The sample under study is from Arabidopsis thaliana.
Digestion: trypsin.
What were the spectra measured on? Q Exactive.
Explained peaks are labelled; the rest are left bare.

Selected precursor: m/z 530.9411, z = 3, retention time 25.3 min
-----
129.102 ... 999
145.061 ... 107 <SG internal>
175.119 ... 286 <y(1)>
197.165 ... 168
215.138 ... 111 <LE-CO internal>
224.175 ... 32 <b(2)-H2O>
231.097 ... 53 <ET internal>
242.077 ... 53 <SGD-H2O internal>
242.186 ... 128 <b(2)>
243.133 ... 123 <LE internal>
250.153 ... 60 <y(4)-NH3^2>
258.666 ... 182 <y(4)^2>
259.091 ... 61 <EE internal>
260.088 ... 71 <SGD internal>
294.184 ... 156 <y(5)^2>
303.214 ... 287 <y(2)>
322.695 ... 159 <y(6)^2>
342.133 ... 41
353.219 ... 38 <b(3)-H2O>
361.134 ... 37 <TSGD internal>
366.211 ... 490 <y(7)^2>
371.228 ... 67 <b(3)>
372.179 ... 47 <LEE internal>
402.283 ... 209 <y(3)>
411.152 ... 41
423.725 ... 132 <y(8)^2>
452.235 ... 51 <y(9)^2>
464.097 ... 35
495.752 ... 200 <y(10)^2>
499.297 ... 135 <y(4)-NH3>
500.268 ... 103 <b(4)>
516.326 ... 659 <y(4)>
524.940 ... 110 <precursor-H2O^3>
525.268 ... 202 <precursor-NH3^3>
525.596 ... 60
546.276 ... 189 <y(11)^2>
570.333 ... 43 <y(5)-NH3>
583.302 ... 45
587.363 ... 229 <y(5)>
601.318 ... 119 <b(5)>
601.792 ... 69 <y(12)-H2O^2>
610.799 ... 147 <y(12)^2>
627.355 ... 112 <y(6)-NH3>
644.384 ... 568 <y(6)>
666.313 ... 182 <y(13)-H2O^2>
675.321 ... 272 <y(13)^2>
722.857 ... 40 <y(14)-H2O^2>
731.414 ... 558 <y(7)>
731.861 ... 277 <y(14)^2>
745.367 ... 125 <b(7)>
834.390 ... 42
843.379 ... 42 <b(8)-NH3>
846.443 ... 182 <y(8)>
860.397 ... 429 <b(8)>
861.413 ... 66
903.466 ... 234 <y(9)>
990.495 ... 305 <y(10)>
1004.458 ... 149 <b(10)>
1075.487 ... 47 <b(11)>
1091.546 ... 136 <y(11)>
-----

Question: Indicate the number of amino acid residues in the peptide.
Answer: A total of 15 residues.

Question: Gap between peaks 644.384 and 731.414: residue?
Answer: The spacing of 87.030 matches serine (S), whose residue mass is 87.032.

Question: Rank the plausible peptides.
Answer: KLEETSGDSGANVKR
Assignment confidence: almost certain

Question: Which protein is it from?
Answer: V-type proton ATPase subunit G1 (VHA-G1, O82628), residues 60 to 74 (not unique: other genes encoding it, 1).

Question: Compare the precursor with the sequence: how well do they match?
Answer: Error in ppm: +0.4 (calculated m/z 530.9409).

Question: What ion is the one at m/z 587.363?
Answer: For m/z 587.363, the assignment is y(5): the last 5 residues (ANVKR), charge 1+.

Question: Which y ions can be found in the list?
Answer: y1, y2, y3, y4, y5, y6, y7, y8, y9, y10, y11, y12, y13 and y14.